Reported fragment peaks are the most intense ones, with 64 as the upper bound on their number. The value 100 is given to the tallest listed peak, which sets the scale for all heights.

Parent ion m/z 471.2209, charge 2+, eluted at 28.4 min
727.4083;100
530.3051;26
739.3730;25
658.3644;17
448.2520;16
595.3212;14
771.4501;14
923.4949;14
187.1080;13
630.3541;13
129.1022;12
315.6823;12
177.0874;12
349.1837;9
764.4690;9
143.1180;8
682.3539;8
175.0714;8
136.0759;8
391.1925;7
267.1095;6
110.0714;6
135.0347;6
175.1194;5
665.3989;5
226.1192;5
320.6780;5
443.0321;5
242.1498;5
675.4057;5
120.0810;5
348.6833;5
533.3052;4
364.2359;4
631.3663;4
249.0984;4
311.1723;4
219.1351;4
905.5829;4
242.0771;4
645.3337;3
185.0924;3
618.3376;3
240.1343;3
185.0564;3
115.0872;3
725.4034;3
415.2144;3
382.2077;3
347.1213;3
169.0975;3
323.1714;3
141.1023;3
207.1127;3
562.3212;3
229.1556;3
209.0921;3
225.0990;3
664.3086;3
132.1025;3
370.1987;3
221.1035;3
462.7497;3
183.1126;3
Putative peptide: DSGSFVSSR
Assignment confidence: 0.99
Not ruled out: none close
Monoisotopic mass: 940.4250 Da
Precursor error: +2.4 ppm
Share of listed intensity explained: 20%
From protein: DNA polymerase alpha catalytic subunit (POLA1, P09884)
Organism: Homo sapiens
Order not shown by the fragments: D1-S2
Peaks accounted for: {"739.3730": "y7", "448.2520": "y4", "595.3212": "y5", "349.1837": "y3", "682.3539": "y6", "175.0714": "a2", "175.1194": "y1", "120.0810": "F immonium", "242.0771": "b3-H2O", "185.0564": "b2-H2O", "347.1213": "b4"}

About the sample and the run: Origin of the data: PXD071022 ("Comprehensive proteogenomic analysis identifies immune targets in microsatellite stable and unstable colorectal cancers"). The sample is from Homo sapiens. Sample conditions: material: primary tumor tissue (colon); clinical group: colorectal adenocarcinoma; extract: HLA class I peptides (W6/32 immunoprecipitation). The peptides were not produced by a protease digestion step. Run on Orbitrap Ascend.